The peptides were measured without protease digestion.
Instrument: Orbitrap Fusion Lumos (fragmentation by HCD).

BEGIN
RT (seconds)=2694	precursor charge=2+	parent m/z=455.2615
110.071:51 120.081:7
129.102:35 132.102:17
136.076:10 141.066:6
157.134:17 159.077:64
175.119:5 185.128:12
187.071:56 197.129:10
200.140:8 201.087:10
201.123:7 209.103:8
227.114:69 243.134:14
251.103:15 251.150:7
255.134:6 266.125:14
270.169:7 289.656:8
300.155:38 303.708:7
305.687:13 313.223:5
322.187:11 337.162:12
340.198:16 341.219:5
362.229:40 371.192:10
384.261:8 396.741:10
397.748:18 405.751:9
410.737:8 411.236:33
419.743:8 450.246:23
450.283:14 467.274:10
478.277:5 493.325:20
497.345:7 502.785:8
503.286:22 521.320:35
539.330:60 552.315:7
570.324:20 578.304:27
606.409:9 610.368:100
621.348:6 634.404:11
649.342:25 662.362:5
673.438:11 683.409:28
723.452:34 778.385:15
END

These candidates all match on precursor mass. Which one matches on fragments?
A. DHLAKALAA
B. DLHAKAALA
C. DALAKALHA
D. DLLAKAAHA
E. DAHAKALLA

It's C: DALAKALHA.

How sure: 99%
Peak assignments:
mz,ion
227.114,y2
340.198,y3
411.236,y4
539.330,y5
270.169,y5^2
610.368,y6
305.687,y6^2
723.452,y7
362.229,y7^2
397.748,y8^2
187.071,b2
300.155,b3
371.192,b4
570.324,b6
683.409,b7
410.737,b8^2
209.103,y2-H2O
322.187,y3-H2O
552.315,b6-H2O
159.077,a2
157.134,internal-AL-CO
185.128,internal-AL
200.140,internal-AK
251.150,internal-LH
313.223,internal-LAK
384.261,internal-ALAK
450.283,internal-KALH
110.071,imm(H)